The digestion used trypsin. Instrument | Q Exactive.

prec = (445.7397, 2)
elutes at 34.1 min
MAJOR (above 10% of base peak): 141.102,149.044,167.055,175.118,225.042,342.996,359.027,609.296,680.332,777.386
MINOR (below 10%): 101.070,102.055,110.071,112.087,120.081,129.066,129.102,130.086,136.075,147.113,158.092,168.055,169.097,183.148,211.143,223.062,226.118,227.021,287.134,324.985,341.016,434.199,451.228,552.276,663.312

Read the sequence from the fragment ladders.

The precursor ion at m/z 445.7397 carries charge 2+, so its neutral mass is 889.465 Da.

Start at 19.018 (water plus a proton) and follow the y series from the C-terminus:
y1 175.118: +156.100 = R
y3 451.228: +276.110 = possibly E + F (order not shown)
y4 552.276: +101.048 = T
y5 609.296: +57.020 = G
y6 680.332: +71.036 = A
y7 777.386: +97.054 = P
Delta (MH+ - last y): 113.09 = L/I

Putting the steps together: LPAGT<276.110>R. This is not a full sequence. L = Leu or Ile.

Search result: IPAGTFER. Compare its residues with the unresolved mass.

276.110 = FE (calculated 276.111)
Its calculated mass is 889.466 Da, and the precursor gives 889.465.

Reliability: 99%
Peak annotations: 175.118 is y1 | 451.228 is y3 | 552.276 is y4 | 609.296 is y5 | 680.332 is y6 | 777.386 is y7 | 211.143 is b2 | 158.092 is y1-NH3 | 287.134 is y2-NH3 | 434.199 is y3-NH3 | 663.312 is y6-NH3 | 183.148 is a2 | 101.070 is internal AG-CO | 129.066 is internal AG | 141.102 is internal PA-CO | 169.097 is internal PA | 226.118 is internal PAG | 102.055 is Imm-E | 112.087 is Imm-R-NH3 | 120.081 is Imm-F